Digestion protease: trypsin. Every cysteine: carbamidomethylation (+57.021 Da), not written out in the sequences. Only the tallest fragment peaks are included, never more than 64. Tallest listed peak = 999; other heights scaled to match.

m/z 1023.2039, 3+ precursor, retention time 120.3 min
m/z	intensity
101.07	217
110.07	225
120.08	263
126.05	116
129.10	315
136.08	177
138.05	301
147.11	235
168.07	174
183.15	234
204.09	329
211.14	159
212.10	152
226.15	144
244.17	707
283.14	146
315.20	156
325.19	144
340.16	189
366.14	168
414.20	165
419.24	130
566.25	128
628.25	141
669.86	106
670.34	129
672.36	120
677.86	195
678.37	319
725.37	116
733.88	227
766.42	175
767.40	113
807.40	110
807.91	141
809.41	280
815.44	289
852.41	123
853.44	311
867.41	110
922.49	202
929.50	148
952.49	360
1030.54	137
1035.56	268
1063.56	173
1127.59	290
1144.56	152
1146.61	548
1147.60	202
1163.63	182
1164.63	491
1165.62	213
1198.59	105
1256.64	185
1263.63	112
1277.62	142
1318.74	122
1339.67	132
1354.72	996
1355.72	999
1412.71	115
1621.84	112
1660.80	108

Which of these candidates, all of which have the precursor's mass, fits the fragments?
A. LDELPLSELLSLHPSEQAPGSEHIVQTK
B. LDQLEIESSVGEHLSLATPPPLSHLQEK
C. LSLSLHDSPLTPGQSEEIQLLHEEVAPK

Option C: LSLSLHDSPLTPGQSEEIQLLHEEVAPK. Matching b and y ions: 3 for A, 1 for B and 16 for C.

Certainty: 99%
Peak labels: imm(Q) = 101.07; imm(H) = 110.07; y1-H2O = 129.10; y1 = 147.11; y2-H2O = 226.15; y2 = 244.17; int(PGQ) = 283.14; y3 = 315.20; int(PGQSEE) = 628.25; y6 = 672.36; b7 = 766.42; b15²⁺ = 767.40; y7 = 809.41; b8 = 853.44; y8 = 922.49; y17²⁺ = 952.49; b10 = 1063.56; b11-H2O = 1146.61; y10 = 1163.63; b11 = 1164.63; y23²⁺ = 1277.62; b26²⁺ = 1412.71; y14 = 1621.84